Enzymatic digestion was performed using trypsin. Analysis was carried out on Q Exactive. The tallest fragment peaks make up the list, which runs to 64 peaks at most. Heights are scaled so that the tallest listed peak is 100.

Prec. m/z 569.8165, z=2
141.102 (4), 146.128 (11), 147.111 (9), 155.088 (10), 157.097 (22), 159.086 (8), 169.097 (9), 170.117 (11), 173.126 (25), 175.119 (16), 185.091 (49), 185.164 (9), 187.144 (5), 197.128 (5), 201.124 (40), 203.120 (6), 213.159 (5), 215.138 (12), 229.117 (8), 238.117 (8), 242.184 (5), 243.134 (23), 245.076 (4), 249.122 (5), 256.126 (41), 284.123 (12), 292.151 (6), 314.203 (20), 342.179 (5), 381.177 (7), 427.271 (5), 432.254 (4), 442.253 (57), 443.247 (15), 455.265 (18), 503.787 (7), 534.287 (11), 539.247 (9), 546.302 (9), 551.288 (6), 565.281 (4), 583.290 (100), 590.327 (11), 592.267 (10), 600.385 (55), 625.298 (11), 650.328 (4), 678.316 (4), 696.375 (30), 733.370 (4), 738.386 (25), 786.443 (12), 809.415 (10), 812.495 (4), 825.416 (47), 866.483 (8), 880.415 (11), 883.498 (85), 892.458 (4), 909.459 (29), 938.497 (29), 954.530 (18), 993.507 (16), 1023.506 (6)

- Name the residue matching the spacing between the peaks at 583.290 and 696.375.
  Here the gap is 113.085, a match for leucine or isoleucine (L/I) with its residue mass of 113.084.

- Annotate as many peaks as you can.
  y1 +R	175.119
y5	583.290
y5 2+	292.151
y6 +I	696.375
y7 +E	825.416
y8 +L	938.497
b2 +SL	201.124
b3 +L	314.203
b4 +E	443.247
y5-H2O	565.281
a2	173.126

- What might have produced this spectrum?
  SLLEIPSSHR
Reliability: 95%

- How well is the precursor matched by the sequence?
  Error in ppm: +3.7 (calculated m/z 569.8144).

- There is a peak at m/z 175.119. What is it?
  You are looking at y1 at m/z 175.119, which corresponds to the last residue (R), charge 1+.

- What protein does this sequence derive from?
  Protein CHROMATIN REMODELING 24 (CHR24, Q8W103), residues 530 to 539 (other genes whose proteins hold it: 4).